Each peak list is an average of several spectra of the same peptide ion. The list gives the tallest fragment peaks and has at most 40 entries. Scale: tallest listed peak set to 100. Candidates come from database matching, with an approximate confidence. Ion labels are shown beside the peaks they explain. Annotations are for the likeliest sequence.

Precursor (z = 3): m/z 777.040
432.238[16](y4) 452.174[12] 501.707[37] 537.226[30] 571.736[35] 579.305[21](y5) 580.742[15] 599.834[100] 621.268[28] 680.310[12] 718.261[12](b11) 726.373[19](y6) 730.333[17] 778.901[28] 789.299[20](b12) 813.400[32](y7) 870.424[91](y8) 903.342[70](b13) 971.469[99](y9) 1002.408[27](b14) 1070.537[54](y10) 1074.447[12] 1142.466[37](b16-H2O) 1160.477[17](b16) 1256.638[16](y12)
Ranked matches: {"SGGGGSSGGGGANVASVVTGSFFN[Deamidated]GIK": "99%"}
Modified residues: deamidation on N24 | Formula: C98H153N29O37 | Calculated mass: 2328.0982 Da | Share of listed intensity explained: 62% | Cleavages seen: 13 of 26 | From protein: Endochitinase B (CHIB, P29023) | Position in protein: 68-94 | Order taken from the database: S1-G11, N24-K27

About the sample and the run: The analysed material came from Zea mays. Fragmentation technique: CID.